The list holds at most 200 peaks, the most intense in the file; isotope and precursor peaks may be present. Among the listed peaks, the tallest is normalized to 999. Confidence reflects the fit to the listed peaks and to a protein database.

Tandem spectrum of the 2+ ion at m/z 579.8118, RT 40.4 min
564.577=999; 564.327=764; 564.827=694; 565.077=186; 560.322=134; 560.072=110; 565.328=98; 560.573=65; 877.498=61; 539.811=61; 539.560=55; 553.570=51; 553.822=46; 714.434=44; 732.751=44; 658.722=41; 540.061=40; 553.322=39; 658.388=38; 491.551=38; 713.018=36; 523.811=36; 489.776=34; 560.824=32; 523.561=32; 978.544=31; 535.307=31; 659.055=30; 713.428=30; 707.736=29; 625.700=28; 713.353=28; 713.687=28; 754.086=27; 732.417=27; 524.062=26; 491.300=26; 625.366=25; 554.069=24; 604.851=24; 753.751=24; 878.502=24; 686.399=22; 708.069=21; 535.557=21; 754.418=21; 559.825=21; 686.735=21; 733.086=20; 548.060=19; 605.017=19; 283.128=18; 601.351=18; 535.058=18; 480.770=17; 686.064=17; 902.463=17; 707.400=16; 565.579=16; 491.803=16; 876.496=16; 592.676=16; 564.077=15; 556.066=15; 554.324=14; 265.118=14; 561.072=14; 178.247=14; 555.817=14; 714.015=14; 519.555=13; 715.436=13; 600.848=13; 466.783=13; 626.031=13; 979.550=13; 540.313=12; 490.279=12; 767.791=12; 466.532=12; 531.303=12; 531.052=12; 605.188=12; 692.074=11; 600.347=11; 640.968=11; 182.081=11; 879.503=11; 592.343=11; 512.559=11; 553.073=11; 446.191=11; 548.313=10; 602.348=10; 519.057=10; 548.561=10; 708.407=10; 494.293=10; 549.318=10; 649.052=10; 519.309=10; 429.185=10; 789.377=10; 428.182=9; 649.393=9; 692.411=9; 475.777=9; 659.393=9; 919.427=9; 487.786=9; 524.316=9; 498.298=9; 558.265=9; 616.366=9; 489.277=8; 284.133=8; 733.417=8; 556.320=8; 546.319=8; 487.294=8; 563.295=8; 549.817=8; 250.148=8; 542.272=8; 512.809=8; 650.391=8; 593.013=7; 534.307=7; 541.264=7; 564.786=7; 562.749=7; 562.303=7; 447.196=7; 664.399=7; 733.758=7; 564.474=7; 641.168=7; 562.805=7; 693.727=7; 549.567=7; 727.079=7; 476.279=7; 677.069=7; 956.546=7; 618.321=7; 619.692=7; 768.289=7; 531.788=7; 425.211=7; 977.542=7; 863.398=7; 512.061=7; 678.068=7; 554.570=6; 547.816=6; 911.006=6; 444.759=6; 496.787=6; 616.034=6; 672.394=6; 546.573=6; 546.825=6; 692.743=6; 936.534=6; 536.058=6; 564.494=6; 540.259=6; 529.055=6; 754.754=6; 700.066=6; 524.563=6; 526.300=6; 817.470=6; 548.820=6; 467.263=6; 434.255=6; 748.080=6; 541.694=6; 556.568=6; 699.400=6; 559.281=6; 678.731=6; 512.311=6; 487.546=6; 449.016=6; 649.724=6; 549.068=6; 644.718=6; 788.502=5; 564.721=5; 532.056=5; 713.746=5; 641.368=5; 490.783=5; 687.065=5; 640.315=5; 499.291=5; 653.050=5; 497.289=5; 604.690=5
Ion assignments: 713.428 b6, 283.128 y2, 876.496 b7, 265.118 y2-18, 600.347 b5, 182.081 y1, 446.191 y3, 428.182 y3-18, 489.277 b8^2+, 284.133 y2 isotope, 541.264 y4-18, 977.542 b8, 559.281 y4
Top candidate: IRTTQIYTY
Reliability: 90%
Could also be: n/a
Theoretical neutral mass: 1157.6081 Da; Error: +0.8 ppm; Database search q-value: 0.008; Organism: Homo sapiens; Measured neutral mass: 1157.609 Da

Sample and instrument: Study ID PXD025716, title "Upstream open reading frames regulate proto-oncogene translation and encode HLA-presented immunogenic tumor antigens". Species: Homo sapiens. Sample details: material: CD34-enriched hematopoietic progenitor cells from mobilized blood; clinical group: benign (no hematological malignancy); extract: HLA class I peptides (W6/32 immunoaffinity); method: nano-LC-MS/MS, Orbitrap Fusion Lumos, CID, positive. The peptides went into the measurement without being digested by a protease. Spectra were acquired by CID fragmentation.